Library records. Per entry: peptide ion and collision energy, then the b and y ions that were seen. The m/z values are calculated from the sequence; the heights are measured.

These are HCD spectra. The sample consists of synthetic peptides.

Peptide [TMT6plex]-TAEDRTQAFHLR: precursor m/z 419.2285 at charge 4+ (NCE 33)
[
x = 175.119, ab = 40, assignment = y1
x = 213.135, ab = 51, assignment = y3^2+
x = 286.669, ab = 10, assignment = y4^2+
x = 288.203, ab = 77, assignment = y2
x = 322.187, ab = 3, assignment = y5^2+
x = 331.218, ab = 15, assignment = b1
x = 343.530, ab = 8, assignment = y8^3+
x = 381.872, ab = 29, assignment = y9^3+
x = 386.217, ab = 3, assignment = y6^2+
x = 401.716, ab = 11, assignment = b5^2+
x = 402.255, ab = 25, assignment = b2
x = 425.262, ab = 100, assignment = y3
x = 436.741, ab = 3, assignment = y7^2+
x = 448.565, ab = 2, assignment = y11^3+
x = 452.240, ab = 21, assignment = b6^2+
x = 462.904, ab = 1, assignment = b10^3+
x = 514.791, ab = 3, assignment = y8^2+
x = 516.270, ab = 80, assignment = b7^2+
x = 531.298, ab = 25, assignment = b3
x = 551.788, ab = 71, assignment = b8^2+
x = 572.330, ab = 23, assignment = y4
x = 625.322, ab = 32, assignment = b9^2+
x = 636.826, ab = 6, assignment = y10^2+
x = 643.367, ab = 8, assignment = y5
x = 646.325, ab = 8, assignment = b4
x = 672.344, ab = 11, assignment = y11^2+
x = 693.852, ab = 1, assignment = b10^2+
]

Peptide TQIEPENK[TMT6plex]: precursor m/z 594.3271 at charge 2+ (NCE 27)
[
x = 230.114, ab = 69, assignment = b2
x = 343.198, ab = 25, assignment = b3
x = 358.711, ab = 30, assignment = y4^2+
x = 376.276, ab = 4, assignment = y1
x = 423.232, ab = 2, assignment = y5^2+
x = 472.240, ab = 25, assignment = b4
x = 479.774, ab = 3, assignment = y6^2+
x = 490.319, ab = 7, assignment = y2
x = 619.361, ab = 3, assignment = y3
x = 716.414, ab = 100, assignment = y4
x = 845.457, ab = 25, assignment = y5
x = 958.541, ab = 21, assignment = y6
]

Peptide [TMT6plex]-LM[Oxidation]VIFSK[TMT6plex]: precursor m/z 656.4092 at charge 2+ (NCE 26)
[
x = 343.254, ab = 100, assignment = b1
x = 376.276, ab = 30, assignment = y1
x = 463.308, ab = 38, assignment = y2
x = 490.290, ab = 37, assignment = b2
x = 589.358, ab = 62, assignment = b3
x = 610.376, ab = 92, assignment = y3
x = 702.442, ab = 52, assignment = b4
x = 723.460, ab = 68, assignment = y4
x = 822.529, ab = 42, assignment = y5
x = 849.511, ab = 21, assignment = b5
x = 936.543, ab = 13, assignment = b6
x = 969.564, ab = 57, assignment = y6
]

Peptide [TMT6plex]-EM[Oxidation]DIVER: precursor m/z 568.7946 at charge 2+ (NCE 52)
[
x = 175.119, ab = 100, assignment = y1
x = 304.162, ab = 10, assignment = y2
x = 359.213, ab = 23, assignment = b1
x = 403.230, ab = 8, assignment = y3
x = 506.248, ab = 1, assignment = b2
x = 516.314, ab = 44, assignment = y4
x = 621.275, ab = 13, assignment = b3
x = 631.341, ab = 9, assignment = y5
]